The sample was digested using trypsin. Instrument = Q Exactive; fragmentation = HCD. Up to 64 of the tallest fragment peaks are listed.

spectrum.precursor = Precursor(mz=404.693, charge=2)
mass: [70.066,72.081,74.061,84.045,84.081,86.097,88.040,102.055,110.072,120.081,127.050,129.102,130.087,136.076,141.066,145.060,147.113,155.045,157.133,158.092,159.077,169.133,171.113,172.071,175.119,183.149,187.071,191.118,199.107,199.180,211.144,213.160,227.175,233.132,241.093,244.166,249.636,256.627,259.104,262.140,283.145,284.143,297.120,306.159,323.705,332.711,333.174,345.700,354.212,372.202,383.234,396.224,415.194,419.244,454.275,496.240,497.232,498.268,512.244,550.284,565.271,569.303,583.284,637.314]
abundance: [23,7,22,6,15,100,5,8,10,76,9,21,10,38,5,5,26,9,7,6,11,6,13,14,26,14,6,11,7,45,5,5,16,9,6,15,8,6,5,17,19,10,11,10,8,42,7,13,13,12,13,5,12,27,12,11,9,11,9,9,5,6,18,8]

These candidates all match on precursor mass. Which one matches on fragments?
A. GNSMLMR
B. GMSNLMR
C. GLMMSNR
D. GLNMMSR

Answer: A (GNSMLMR). Counting the matched b and y ions gives 7 for A, 3 for B, 2 for C and 2 for D.

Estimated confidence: 99%
Fragment annotation: y1 at 175.119 | y2 at 306.159 | y3 at 419.244 | y4 at 550.284 | y5 at 637.314 | b2 at 172.071 | b3 at 259.104 | y1-NH3 at 158.092 | b2-NH3 at 155.045 | b3-H2O at 241.093 | immonium L/I at 86.097